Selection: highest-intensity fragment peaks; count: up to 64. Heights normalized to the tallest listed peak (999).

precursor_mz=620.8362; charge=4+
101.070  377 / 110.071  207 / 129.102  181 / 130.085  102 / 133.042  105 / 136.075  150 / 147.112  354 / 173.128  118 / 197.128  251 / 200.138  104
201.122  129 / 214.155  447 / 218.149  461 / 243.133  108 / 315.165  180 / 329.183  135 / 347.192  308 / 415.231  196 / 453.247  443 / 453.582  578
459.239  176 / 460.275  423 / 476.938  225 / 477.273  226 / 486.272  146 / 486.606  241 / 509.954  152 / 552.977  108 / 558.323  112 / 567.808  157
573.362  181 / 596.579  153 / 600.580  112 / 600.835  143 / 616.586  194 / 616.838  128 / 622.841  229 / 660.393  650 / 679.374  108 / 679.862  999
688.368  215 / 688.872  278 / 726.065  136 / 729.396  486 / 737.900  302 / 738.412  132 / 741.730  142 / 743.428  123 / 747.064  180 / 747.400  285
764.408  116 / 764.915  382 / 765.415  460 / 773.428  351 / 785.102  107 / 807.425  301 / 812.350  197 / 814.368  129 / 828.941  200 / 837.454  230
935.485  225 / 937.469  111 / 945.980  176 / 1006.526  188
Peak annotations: 147.11 [y1 +K], 218.15 [y2 +A], 347.19 [y3 +E], 460.28 [y4 +I], 573.36 [y5 +L], 660.39 [y6 +S], 807.43 [y7 +M[Oxidation]], 935.49 [y8 +Q], 1006.53 [y9 +A], 747.06 [y20 3+], 688.37 [b12 2+], 737.90 [b13 2+ +V], 773.43 [b14 2+ +A], 837.45 [b15 2+ +Q], 129.10 [y1-H2O], 130.09 [y1-NH3], 200.14 [y2-H2O], 201.12 [y2-NH3], 329.18 [y3-H2O], 743.43 [y7-CH4SO], 459.24 [y8-H2O 2+], 558.32 [b10-H2O 2+], 622.84 [b11-NH3 2+], 679.37 [b12-H2O 2+], 679.86 [b12-NH3 2+], 729.40 [b13-NH3 2+], 764.92 [b14-NH3 2+], 828.94 [b15-NH3 2+], 945.98 [b17-NH3 2+], 101.07 [a1], 214.16 [a2], 616.59 [parent-NH3 4+], 243.13 [int. LE], 110.07 [immonium H], 616.84 [parent-NH3 4+ M+1], 688.87 [b12 2+ M+1], 747.40 [y20 3+ M+1], 765.42 [b14-NH3 2+ M+1]
Leading candidate: QITARILEAHQNVAQM[Oxidation]SLIEAK (confidence 99%)
Formula: C106H182N32O34S
Calculated monoisotopic mass: 2479.3217 Da
Intensity explained: 69%
Bonds covered: 11 of 21
Protein's organism: Homo sapiens

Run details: The sample originates from Homo sapiens. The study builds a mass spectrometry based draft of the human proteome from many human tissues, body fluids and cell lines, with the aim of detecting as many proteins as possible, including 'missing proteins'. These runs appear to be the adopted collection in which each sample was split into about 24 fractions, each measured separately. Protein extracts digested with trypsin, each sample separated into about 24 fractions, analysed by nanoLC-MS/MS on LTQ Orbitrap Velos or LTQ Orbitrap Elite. Proteins were subjected to digestion with trypsin. Fragmented by HCD.